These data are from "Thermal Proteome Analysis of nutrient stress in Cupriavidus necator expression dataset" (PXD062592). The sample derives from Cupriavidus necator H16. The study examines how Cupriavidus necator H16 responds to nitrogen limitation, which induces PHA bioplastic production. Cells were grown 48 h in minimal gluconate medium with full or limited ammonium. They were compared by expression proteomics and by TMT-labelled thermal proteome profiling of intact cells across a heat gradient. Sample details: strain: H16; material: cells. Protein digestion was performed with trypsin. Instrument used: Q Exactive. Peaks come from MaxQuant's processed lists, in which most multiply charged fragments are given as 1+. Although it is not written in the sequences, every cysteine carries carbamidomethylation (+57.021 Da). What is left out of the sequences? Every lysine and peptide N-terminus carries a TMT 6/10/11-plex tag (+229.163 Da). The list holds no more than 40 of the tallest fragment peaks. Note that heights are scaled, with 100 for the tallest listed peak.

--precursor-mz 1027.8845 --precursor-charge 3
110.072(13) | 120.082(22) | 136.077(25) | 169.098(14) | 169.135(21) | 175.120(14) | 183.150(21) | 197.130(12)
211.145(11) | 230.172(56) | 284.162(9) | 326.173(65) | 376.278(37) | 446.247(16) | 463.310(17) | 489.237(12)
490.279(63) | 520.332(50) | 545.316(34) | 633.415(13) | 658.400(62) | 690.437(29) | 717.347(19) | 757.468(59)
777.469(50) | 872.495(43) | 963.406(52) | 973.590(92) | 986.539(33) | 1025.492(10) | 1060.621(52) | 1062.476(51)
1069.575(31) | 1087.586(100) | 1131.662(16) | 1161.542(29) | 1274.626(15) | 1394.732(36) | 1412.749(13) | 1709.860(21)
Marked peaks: 376.278 (y1 +K); 463.310 (y2 +S); 520.332 (y3 +G); 633.415 (y4 +L); 690.437 (y5 +G); 777.469 (y6 +S); 973.590 (y8 +PV); 1060.621 (y9 +S); 1131.662 (y10 +A); 446.247 (b2 +DT); 545.316 (b3 +V); 658.400 (b4 +L); 757.468 (b5 +V); 872.495 (b6 +D); 986.539 (b7 +N); 1087.586 (b8 +T); 1412.749 (b11 +PID); 1069.575 (b8-H2O); 1394.732 (b11-H2O); 169.135 (PV-CO internal); 183.150 (PI-CO internal); 197.130 (PV internal); 211.145 (PI internal); 284.162 (SPV internal); 326.173 (PID internal); 489.237 (PIDY internal); 717.347 (PIDYLD internal); 120.082 (imm(F)); 136.077 (imm(Y)); 230.172 (whole tag)
Putative IDs:
- DTVLVDNTPIDYLDFASPVSGLGSK (99%)
Modified residues: only the fixed ones | Elemental formula: C133[13C]8H223N29[15N]2O45 | Precursor error: -0.2 ppm | Bond coverage: 17 of 24 | From protein: 3-octaprenyl-4-hydroxybenzoate carboxy-lyase (ubiD, Q0K7T5) | Position in protein: 440-464